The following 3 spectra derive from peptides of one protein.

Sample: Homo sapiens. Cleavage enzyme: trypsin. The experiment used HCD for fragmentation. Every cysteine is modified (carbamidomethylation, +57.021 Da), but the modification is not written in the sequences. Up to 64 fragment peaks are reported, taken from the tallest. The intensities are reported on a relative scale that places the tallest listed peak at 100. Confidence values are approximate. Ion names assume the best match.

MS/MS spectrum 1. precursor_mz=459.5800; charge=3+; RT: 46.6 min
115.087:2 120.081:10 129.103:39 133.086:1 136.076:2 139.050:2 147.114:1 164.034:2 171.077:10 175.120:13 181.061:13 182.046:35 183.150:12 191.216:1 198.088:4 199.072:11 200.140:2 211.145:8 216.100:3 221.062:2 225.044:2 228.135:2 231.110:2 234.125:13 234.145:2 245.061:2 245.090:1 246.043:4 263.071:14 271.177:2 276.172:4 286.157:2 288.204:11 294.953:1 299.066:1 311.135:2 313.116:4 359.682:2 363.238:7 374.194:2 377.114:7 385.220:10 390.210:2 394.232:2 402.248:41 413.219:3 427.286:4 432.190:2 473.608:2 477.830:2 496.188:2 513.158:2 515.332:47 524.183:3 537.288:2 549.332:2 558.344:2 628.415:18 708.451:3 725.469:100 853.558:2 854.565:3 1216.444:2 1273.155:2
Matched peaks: 175.12 (y1+ +R), 288.20 (y2+ +L), 402.25 (y3+ +N), 515.33 (y4+ +I), 628.42 (y5+ +L), 725.47 (y6+ +P), 363.24 (y6++), 853.56 (y7+ +K), 427.29 (y7++), 263.07 (b2+ +DM[Oxidation]), 377.11 (b3+ +N), 524.18 (b4+ +F), 271.18 (y2-NH3+), 385.22 (y3-NH3+), 549.33 (y9-NH3++), 199.07 (b2-CH4SO+), 245.06 (b2-H2O+), 313.12 (b3-CH4SO+), 496.19 (a4+), 183.15 (int PL-CO), 200.14 (int IN-CO), 211.15 (int PL), 228.14 (int IN), 276.17 (int FK), 120.08 (imm(F)), 854.57 (y7+ M+1)
Leading candidate: DM[Oxidation]NFKPLINLR 90%

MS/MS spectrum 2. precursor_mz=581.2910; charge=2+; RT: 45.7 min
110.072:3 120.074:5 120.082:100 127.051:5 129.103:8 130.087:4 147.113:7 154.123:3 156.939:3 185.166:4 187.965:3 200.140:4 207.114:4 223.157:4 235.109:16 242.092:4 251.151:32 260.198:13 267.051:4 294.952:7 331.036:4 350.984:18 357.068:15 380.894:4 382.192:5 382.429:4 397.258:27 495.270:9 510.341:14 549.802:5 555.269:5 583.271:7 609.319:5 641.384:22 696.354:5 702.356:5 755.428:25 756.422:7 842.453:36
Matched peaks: 147.11 (y1+ +K), 260.20 (y2+ +L), 397.26 (y3+ +H), 510.34 (y4+ +L), 641.38 (y5+ +M), 755.43 (y6+ +N), 842.45 (y7+ +S), 495.27 (y8++ +F), 129.10 (y1-H2O+), 130.09 (y1-NH3+), 207.11 (int FS-CO), 223.16 (int LH-CO), 235.11 (int FS), 251.15 (int LH), 382.19 (int MLH), 110.07 (imm(H)), 120.08 (imm(F))
Leading candidate: GDFSNMLHLK 99%

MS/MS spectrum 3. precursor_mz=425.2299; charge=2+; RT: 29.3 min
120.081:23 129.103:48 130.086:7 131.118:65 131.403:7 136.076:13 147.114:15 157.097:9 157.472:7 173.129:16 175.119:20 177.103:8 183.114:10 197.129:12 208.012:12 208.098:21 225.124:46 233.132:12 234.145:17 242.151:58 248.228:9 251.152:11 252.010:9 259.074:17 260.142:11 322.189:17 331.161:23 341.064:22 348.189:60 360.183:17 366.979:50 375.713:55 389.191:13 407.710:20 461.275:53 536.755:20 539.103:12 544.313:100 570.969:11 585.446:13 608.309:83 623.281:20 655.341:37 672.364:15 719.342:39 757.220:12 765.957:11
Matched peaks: 147.11 (y1+ +K), 234.15 (y2+ +S), 348.19 (y3+ +N), 461.28 (y4+ +I), 608.31 (y5+ +M[Oxidation]), 242.15 (b2+ +LQ), 389.19 (b3+ +M[Oxidation]), 129.10 (y1-H2O+), 130.09 (y1-NH3+), 331.16 (y3-NH3+), 544.31 (y5-CH4SO+), 719.34 (y6-NH3+), 225.12 (b2-NH3+)
Leading candidate: LQM[Oxidation]INSK 99%

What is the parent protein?
Leucine-rich repeat neuronal protein 3 (LRRN3, Q9H3W5).

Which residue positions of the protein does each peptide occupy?
LQMINSK (176-182), DMNFKPLINLR (205-215), GDFSNMLHLK (278-287).

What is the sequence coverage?
Of 708 residues, they cover 28 (4%).